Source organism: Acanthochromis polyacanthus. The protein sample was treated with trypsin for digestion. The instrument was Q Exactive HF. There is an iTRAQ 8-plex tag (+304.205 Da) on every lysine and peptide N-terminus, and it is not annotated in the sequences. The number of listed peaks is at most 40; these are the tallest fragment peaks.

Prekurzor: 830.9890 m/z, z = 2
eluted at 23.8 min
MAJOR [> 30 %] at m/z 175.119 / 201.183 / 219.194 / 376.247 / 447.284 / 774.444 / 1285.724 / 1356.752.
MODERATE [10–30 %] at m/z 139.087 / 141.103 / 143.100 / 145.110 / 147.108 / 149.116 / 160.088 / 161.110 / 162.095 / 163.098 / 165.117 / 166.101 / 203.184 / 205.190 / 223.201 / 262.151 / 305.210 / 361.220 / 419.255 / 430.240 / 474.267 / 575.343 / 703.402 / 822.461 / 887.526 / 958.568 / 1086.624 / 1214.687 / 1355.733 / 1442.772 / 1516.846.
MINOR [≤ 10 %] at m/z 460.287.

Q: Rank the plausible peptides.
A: AAQQAISQVVVSR (99%)

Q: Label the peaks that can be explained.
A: 175.119 is y1, 262.151 is y2, 305.210 is cleaved tag, 361.220 is y3, 376.247 is b1, 447.284 is b2, 460.287 is y4, 575.343 is b3, 703.402 is b4, 774.444 is b5, 887.526 is b6, 958.568 is y9, 1086.624 is y10, 1214.687 is y11, 1285.724 is y12

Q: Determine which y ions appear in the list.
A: y1, y2, y3, y4, y9, y10, y11 and y12.

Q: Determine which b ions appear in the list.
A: b1, b2, b3, b4, b5 and b6.

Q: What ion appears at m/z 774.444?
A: At m/z 774.444 the ion is b5, which denotes the first 5 residues (AAQQA), charge 1+.